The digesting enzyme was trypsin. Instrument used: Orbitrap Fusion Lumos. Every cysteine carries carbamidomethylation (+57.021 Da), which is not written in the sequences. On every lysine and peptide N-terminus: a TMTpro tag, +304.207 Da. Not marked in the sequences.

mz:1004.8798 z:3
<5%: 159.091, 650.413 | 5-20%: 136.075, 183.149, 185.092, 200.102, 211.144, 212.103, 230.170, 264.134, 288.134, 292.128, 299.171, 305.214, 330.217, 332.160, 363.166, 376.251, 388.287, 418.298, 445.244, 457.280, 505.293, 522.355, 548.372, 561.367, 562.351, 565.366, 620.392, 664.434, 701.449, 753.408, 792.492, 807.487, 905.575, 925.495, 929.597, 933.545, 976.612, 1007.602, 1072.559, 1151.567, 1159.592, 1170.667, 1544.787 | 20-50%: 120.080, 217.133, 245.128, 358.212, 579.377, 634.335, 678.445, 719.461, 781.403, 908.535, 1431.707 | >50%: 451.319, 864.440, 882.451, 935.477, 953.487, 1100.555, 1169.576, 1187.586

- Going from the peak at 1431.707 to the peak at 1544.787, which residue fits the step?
  Gap of 113.080 observed, consistent with residue mass 113.084 for leucine or isoleucine (L/I).

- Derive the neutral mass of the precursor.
  3011.618 Da, which is the difference m/z − 1.00728 multiplied by 3.

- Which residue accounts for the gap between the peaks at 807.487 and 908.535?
  Between the peaks lies a gap of 101.048, matching threonine (T), for which the residue mass is 101.048.

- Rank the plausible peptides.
  AEEFTAFSPFLVAQYVTEVQK, probability 99%

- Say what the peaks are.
  b8 (1187.586) | b6 (953.487) | b7 (1100.555) | b8-18 (1169.576) | y1 (451.319) | b5 (882.451) | b6-18 (935.477) | b5-18 (864.440) | y2 (579.377) | b4 (781.403) | b3 (634.335) | int. PF (245.128) | int. PF-28 (217.133) | F immonium (120.080) | y5 (908.535) | int. PFL (358.212) | y3 (678.445) | b10 (1431.707) | cleaved tag (305.214) | y2-17 (562.351) | y4 (807.487) | y6 (1007.602) | b2 (505.293) | int. FSP (332.160) | a7 (1072.559) | Y immonium (136.075) | b1 (376.251) | int. AQ (200.102) | a8 (1159.592) | int. AQY (363.166) | int. SPFL (445.244) | a4 (753.408) | y7 (1170.667) | int. PFLV (457.280) | b11 (1544.787) | a6 (925.495) | int. VAQ (299.171) | y2-18 (561.367) | int. SP (185.092) | int. QY (292.128) | int. QY-28 (264.134)
Probably mixed in: ITTVPLPTAPNVPIIDYEVSISGEWSPWQAK, charge 4, m/z 1005.05; its peaks: y2 (522.355) | b3 (620.392) | y3 (650.413) | b4 (719.461) | b6 (929.597) | y5 (933.545)